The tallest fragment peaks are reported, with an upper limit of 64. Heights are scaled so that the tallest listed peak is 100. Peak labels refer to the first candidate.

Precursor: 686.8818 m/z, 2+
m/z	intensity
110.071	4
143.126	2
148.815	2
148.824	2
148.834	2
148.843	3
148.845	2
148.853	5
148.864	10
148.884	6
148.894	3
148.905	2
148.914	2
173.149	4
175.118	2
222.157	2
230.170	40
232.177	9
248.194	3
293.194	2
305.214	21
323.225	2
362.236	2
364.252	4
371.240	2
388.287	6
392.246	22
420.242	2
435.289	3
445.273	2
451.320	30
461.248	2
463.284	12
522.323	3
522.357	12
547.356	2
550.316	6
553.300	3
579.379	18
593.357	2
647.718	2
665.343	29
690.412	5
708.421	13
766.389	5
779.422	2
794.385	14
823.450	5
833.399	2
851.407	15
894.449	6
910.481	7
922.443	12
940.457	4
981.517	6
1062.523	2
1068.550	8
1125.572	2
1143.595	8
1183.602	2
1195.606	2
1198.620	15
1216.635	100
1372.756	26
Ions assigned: 451.320 = y1, 522.357 = y2, 579.379 = y3, 708.421 = y4, 823.450 = y5, 910.481 = y6, 981.517 = y7, 392.246 = b1, 463.284 = b2, 550.316 = b3, 665.343 = b4, 794.385 = b5, 851.407 = b6, 922.443 = b7, 690.412 = y4-H2O, 445.273 = b2-H2O, 833.399 = b6-H2O, 364.252 = a1, 435.289 = a2, 522.323 = a3, 766.389 = a5, 894.449 = a7, 1372.756 = precursor, 305.214 = intact tag
Proposed sequence: (tmtpro)-SASDEGAK(tmtpro)
Match confidence: confident, 99%
Lower-ranked matches: none
Chemical formula: C45[13C]14H99N11[15N]4O21 | Calculated monoisotopic mass: 1371.7491 Da | Error: -0.0 ppm | Bond coverage: 7 of 7 | Source protein: Sialidase-1 (Neu1, O35657) | Protein positions: 94-101 | Taxon: Mus musculus | Measured neutral mass: 1371.749 Da

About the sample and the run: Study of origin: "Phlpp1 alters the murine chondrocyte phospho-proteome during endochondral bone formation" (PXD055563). Taxonomy: Mus musculus. Digestion of the proteins employed trypsin. The instrument used was Orbitrap Fusion Lumos.